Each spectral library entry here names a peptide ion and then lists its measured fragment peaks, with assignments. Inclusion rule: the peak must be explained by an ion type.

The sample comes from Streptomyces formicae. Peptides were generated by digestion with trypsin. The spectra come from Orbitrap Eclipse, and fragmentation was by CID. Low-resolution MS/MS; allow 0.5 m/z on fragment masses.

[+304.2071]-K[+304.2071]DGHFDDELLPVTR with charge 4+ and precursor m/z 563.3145
(236.59 4) "y4^2+"
(349.68 4) "y6^2+"
(426.76 16) "b2^2+"
(472.26 55) "y4"
(473.30 16) "y4 isotope"
(475.47 43) "b7^3+"
(518.48 100) "b8^3+"
(523.81 13) "b4^2+"
(556.15 50) "b9^3+"
(585.36 16) "y5"
(586.31 5) "y5 isotope"
(593.66 21) "b10^3+ or y10-H2O^2+"
(698.26 7) "y6"
(699.66 14) "y12^2+"
(776.88 6) "b8^2+"
(827.52 4) "y7"
(833.44 10) "b9^2+"
(889.96 4) "b10^2+"
(942.55 3) "y8"
Estimated confidence: secure

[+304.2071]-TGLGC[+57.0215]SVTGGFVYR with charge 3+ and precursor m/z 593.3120
(338.17 18) "y2"
(397.26 6) "b5^2+"
(400.25 6) "y7^2+"
(437.20 10) "y3"
(481.24 92) "b7-H2O^2+"
(490.26 37) "b7^2+"
(531.81 13) "b8-H2O^2+"
(540.92 100) "b8^2+"
(560.32 38) "b9-H2O^2+"
(569.33 5) "b9^2+"
(576.38 8) "b3"
(584.36 13) "y4"
(633.37 6) "b4"
(641.34 27) "y5"
(642.29 9) "y5 isotope"
(671.36 13) "b11^2+"
(698.39 56) "y6"
(699.35 16) "y6 isotope"
(720.90 18) "b12^2+"
(799.44 79) "y7"
(800.42 25) "y7 isotope"
(802.91 8) "b13^2+"
(862.46 9) "b6-H2O"
(880.50 9) "b6"
(898.49 6) "y8"
(979.50 5) "b7"
Estimated confidence: secure

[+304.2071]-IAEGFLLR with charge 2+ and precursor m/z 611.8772
(390.29 31) "a1"
(418.27 54) "b1"
(489.34 27) "b2"
(548.35 25) "y4"
(602.89 50) "precursor-H2O^2+"
(605.45 100) "y5"
(618.42 51) "b3"
(805.47 98) "y7"
(822.48 49) "b5"
(935.53 67) "b6"
(1048.68 54) "b7"
Estimated confidence: secure

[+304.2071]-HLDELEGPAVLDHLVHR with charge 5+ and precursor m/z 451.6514
(386.27 50) "y10^3+"
(400.22 14) "b4^2+"
(405.34 48) "y11^3+"
(445.22 31) "y7^2+"
(456.80 14) "b5^2+"
(494.80 49) "y8^2+"
(521.27 29) "b6^2+ or y9-H2O^2+"
(530.29 34) "y9^2+"
(549.82 100) "b7^2+"
(578.88 16) "y10^2+"
(607.36 11) "y11^2+"
(633.86 30) "b9^2+"
Estimated confidence: secure